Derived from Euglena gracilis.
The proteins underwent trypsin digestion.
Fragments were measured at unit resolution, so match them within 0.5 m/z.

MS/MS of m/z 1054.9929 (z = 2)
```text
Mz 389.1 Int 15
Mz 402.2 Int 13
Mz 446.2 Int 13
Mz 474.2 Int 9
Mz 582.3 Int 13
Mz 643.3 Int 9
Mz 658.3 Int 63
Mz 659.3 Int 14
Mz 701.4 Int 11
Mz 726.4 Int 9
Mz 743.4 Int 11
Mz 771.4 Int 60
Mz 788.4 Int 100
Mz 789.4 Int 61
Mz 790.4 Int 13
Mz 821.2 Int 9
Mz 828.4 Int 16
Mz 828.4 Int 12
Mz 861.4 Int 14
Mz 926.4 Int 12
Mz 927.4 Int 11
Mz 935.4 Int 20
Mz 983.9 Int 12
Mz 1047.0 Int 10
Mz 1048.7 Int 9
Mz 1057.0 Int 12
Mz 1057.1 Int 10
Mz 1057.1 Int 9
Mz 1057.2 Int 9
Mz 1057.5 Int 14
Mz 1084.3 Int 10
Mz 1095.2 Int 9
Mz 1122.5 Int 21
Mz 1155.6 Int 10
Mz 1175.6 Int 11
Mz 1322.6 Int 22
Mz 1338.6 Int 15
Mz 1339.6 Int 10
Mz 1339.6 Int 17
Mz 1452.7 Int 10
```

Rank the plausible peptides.
WAMLGVLGC(+57.02)WFPEC(+57.02)INR, probability 99%

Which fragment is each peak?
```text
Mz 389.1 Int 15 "b3"
Mz 402.2 Int 13 "y3"
Mz 446.2 Int 13 "n/a"
Mz 474.2 Int 9 "a4"
Mz 582.3 Int 13 "n/a"
Mz 643.3 Int 9 "n/a"
Mz 658.3 Int 63 "b6"
Mz 659.3 Int 14 "b6 isotope"
Mz 701.4 Int 11 "n/a"
Mz 726.4 Int 9 "y11(2+)"
Mz 743.4 Int 11 "a7"
Mz 771.4 Int 60 "b7"
Mz 788.4 Int 100 "y6"
Mz 789.4 Int 61 "y6 isotope"
Mz 790.4 Int 13 "n/a"
Mz 821.2 Int 9 "n/a"
Mz 828.4 Int 16 "b8"
Mz 828.4 Int 12 "n/a"
Mz 861.4 Int 14 "y14(2+)"
Mz 926.4 Int 12 "y15(2+)"
Mz 927.4 Int 11 "n/a"
Mz 935.4 Int 20 "y7"
Mz 983.9 Int 12 "n/a"
Mz 1047.0 Int 10 "n/a"
Mz 1048.7 Int 9 "n/a"
Mz 1057.0 Int 12 "n/a"
Mz 1057.1 Int 10 "n/a"
Mz 1057.1 Int 9 "n/a"
Mz 1057.2 Int 9 "n/a"
Mz 1057.5 Int 14 "n/a"
Mz 1084.3 Int 10 "n/a"
Mz 1095.2 Int 9 "n/a"
Mz 1122.5 Int 21 "n/a"
Mz 1155.6 Int 10 "n/a"
Mz 1175.6 Int 11 "n/a"
Mz 1322.6 Int 22 "n/a"
Mz 1338.6 Int 15 "y10"
Mz 1339.6 Int 10 "y10 isotope"
Mz 1339.6 Int 17 "n/a"
Mz 1452.7 Int 10 "n/a"
```